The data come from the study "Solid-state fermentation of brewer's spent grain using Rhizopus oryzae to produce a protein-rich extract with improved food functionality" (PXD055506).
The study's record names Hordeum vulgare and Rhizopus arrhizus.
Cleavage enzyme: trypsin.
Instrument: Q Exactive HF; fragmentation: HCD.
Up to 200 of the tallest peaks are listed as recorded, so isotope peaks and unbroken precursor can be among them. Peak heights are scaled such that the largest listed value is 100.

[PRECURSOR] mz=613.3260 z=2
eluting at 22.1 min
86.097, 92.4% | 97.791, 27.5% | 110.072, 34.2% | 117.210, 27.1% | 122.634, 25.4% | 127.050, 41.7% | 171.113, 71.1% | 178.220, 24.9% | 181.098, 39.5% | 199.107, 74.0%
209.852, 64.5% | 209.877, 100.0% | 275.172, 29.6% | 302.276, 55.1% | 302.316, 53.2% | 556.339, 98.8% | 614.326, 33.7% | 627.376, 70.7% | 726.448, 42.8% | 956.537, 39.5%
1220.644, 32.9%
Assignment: GDPTEVAPALQK (prob. 90%)
Modifications: none | Calculated mass: 1224.6350 Da | Protein: RPEL repeat protein (G6F64_009780, A0A9P7BP99) | Residues: 76-87 | Protein's organism: Rhizopus oryzae
Assignments: 275.172 y2, 556.339 y5, 627.376 y6, 726.448 y7, 956.537 y9, 86.097 imm L/I